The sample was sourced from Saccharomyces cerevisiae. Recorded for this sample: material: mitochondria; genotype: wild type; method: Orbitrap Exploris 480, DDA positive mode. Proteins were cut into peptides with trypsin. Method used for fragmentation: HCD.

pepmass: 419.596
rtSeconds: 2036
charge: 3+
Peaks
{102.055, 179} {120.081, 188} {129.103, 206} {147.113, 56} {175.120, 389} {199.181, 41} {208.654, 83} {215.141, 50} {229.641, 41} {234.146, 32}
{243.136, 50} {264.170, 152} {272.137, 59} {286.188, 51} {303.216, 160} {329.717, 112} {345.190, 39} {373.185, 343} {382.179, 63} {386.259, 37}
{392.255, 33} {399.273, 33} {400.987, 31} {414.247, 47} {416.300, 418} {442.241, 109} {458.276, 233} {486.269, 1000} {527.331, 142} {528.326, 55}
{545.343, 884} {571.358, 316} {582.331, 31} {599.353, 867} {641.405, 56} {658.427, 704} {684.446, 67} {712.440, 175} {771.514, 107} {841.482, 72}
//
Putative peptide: ALSVDLLEKIR
Est. probability: 0.85
Alternative assignments: ALSVDLLEIKR 0.05
The peaks leave doubt about the order of one residue pair.
Mods: none
Formula: C56H101N15O17
Share of listed intensity explained: 44%
Backbone bonds with an ion: 5 of 10
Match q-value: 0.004
Protein: Nuclear control of ATPase protein 2 (NCA2, Q12374)
Residues: 184-194
Taxon: Saccharomyces cerevisiae
Neutral mass: 1255.766 Da
Residues the ladder does not order: A1-D5, K9-I10
Ion assignments for the leading candidate: imm. E 102.055, y1 175.120, y3²⁺ 208.654, int(LE-CO) 215.141, int(LE) 243.136, y4-H2O²⁺ 264.170, y5²⁺ 329.717, y6²⁺ 386.259, y3-NH3 399.273, y3 416.300, y4-H2O 527.331, y4 545.343, y5-NH3 641.405, y5 658.427, y6 771.514